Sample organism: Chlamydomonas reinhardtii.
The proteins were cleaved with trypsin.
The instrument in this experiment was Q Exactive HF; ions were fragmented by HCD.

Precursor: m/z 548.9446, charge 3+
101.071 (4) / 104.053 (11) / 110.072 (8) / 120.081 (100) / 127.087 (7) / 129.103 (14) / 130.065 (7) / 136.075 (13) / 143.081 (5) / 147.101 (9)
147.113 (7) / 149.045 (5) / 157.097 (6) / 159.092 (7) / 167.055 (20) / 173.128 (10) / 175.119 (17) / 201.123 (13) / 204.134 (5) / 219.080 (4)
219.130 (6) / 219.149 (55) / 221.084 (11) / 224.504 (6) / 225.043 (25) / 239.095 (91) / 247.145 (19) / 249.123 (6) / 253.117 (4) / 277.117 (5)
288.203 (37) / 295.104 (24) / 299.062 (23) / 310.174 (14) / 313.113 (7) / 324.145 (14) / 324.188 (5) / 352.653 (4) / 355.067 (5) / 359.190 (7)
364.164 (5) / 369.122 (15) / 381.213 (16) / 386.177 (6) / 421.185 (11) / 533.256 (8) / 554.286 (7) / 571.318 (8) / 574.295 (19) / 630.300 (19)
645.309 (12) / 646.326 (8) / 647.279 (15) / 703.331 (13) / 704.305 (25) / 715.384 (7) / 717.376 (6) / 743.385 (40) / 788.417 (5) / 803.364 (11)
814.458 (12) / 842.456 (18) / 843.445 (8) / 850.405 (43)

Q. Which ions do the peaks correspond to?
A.
147.11 y1 +K
204.13 y2 +G
364.16 y3 +C[Carbamidomethyl]
421.19 y4 +G
647.28 y6 +PE
324.15 y6^2+
704.31 y7 +G
352.65 y7^2+
803.36 y8 +V
386.18 b3 +NRD
630.30 b5 +PF
743.39 b6 +L
842.46 b7 +V
129.10 y1-H2O
715.38 a6
814.46 a7
120.08 imm F

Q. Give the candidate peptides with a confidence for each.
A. NRDPFLVVGPEGC[Carbamidomethyl]GK
Confidence in the match: 0.99